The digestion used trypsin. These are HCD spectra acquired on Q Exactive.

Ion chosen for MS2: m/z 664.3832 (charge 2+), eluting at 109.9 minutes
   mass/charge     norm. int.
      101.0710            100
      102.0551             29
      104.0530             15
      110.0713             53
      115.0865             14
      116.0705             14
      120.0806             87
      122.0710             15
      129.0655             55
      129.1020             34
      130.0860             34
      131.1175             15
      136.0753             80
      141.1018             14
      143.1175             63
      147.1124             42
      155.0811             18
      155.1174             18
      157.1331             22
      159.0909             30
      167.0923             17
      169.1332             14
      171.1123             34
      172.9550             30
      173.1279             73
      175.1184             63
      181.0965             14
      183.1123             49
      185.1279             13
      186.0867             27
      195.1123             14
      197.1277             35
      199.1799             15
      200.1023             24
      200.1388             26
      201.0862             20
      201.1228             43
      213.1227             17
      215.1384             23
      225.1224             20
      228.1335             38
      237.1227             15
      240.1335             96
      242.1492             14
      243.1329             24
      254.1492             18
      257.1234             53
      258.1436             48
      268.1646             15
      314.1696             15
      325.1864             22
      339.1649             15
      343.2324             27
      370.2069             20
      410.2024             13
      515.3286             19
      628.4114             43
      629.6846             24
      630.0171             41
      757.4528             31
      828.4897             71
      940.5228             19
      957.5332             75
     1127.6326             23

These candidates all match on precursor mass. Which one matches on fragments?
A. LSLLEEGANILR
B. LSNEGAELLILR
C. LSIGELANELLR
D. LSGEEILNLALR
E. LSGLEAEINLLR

Answer: E
Matched b and y ion counts: 4 for A, 3 for B, 5 for C, 4 for D and 9 for E.

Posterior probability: 99%
Assigned peaks:
y1+ 175.12
y4+ 515.33
y5+ 628.41
y6+ 757.45
y7+ 828.49
y8+ 957.53
y10+ 1127.63
b2+ 201.12
b3+ 258.14
b2-H2O+ 183.11
b3-H2O+ 240.13
a2+ 173.13
internal-LEA 314.17
Imm-E 102.06